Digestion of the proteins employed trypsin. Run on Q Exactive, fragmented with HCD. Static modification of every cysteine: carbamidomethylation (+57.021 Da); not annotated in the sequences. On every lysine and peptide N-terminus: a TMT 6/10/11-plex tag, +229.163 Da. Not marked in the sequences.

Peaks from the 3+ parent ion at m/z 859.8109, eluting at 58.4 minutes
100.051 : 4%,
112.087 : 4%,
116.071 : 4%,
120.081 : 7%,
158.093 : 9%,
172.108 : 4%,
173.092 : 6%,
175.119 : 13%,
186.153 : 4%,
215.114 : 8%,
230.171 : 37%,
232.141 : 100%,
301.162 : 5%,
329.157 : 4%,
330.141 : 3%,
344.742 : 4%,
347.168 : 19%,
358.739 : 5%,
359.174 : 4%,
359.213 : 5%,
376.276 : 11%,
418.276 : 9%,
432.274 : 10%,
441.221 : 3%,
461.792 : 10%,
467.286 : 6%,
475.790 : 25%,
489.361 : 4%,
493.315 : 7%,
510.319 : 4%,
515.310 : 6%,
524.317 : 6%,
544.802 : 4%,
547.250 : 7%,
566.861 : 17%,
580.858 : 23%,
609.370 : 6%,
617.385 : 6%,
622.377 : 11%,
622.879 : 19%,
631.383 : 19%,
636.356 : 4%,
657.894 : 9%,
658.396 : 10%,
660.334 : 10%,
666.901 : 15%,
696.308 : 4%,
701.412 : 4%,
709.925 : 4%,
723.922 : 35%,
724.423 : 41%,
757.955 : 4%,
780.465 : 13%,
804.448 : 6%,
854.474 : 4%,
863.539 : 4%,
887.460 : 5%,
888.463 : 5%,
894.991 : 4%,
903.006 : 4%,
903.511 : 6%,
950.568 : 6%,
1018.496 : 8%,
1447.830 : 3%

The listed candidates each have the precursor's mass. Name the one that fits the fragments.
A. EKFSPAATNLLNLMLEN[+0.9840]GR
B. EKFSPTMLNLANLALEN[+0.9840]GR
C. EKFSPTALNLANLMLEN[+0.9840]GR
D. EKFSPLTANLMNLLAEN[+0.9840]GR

D, EKFSPLTANLMNLLAEN[+0.9840]GR.

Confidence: almost certain, 99%
What each peak is: 112.087 is R-NH3 immonium, 120.081 is F immonium, 158.093 is y1-NH3, 173.092 is int. TA, 175.119 is y1, 215.114 is y2-NH3, 230.171 is tag ion, 232.141 is y2, 329.157 is y3-H2O, 330.141 is y3-NH3, 347.168 is y3, 358.739 is b2²⁺, 359.174 is int. NLM, 359.213 is b1, 432.274 is b3²⁺, 475.790 is b4²⁺, 515.310 is b5-H2O²⁺, 524.317 is b5²⁺, 547.250 is y5, 580.858 is b6²⁺, 622.377 is b7-H2O²⁺, 631.383 is b7²⁺, 657.894 is b8-H2O²⁺, 658.396 is b8-H2O²⁺ 13C, 660.334 is y6, 666.901 is b8²⁺, 723.922 is b9²⁺, 724.423 is b9²⁺ 13C, 780.465 is b10²⁺, 863.539 is b3, 887.460 is y8, 888.463 is y8 13C, 903.006 is b12²⁺, 903.511 is b12²⁺ 13C, 950.568 is b4, 1018.496 is y9